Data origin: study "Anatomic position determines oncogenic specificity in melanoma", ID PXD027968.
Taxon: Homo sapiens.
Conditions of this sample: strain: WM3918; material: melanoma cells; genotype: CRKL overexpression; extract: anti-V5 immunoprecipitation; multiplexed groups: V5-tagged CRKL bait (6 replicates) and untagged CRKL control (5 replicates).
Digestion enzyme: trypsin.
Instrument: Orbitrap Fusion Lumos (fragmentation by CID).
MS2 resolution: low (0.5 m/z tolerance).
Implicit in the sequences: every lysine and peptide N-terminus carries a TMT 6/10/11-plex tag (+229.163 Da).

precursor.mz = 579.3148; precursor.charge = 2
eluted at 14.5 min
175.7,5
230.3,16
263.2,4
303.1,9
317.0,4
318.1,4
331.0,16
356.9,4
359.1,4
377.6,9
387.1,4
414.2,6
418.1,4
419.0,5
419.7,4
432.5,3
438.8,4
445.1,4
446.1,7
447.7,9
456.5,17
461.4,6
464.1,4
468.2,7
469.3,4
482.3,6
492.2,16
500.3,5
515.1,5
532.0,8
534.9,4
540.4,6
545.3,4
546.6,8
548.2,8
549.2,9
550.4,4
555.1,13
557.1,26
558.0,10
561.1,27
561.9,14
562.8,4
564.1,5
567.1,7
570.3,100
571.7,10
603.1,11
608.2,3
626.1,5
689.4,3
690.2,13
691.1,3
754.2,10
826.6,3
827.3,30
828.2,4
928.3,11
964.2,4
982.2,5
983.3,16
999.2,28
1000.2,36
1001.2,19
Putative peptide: THSAQTGAR (99%)
Theoretical neutral mass: 1156.6152 Da; Error: -0.1 ppm; Bonds covered: 7 of 8; Precursor neutral mass: 1156.615 Da
Fragment annotation:
- 303.1: y3 or a1
- 331.0: b1
- 377.6: b5^2+
- 387.1: y4-NH3
- 456.5: b7^2+
- 468.2: b2
- 492.2: b8^2+
- 515.1: y5-NH3
- 532.0: y5
- 555.1: b3
- 570.3: precursor-H2O^2+
- 603.1: y6
- 608.2: b4-H2O
- 626.1: b4
- 690.2: y7
- 691.1: y7 isotope
- 754.2: b5
- 827.3: y8
- 828.2: y8 isotope
- 983.3: b8